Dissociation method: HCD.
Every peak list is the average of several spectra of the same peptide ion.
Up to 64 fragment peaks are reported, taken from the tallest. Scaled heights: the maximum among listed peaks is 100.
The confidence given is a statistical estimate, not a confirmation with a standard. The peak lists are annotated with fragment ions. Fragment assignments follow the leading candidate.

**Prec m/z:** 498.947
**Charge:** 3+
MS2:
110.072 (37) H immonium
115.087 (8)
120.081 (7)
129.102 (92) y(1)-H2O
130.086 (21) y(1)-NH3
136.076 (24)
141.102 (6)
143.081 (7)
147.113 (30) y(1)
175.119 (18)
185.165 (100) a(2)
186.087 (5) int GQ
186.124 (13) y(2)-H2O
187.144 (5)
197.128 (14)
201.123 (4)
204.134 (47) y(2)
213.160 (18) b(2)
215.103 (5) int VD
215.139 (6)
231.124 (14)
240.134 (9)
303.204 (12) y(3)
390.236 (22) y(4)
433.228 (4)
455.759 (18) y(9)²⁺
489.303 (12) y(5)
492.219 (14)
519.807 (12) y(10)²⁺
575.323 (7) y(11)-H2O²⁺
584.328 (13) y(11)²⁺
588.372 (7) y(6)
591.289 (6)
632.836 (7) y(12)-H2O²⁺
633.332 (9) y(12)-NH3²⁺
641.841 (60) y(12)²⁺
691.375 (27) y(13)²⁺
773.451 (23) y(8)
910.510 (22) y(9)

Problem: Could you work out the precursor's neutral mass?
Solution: 1493.819 Da, which is the difference m/z − 1.00728 multiplied by 3.

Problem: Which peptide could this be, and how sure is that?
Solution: LVDEKHGQVVSVGK (confident)

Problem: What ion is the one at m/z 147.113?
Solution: The ion y(1) gives the peak at m/z 147.113; it corresponds to the last residue (K), charge 1+.

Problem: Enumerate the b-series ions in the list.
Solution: b2.

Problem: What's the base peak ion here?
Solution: m/z 185.165 is due to a(2), that is, the first 2 residues (LV), charge 1+, minus CO.

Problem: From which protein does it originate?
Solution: Phosphopentomutase (deoB, P0A6K6), residues 246 to 259.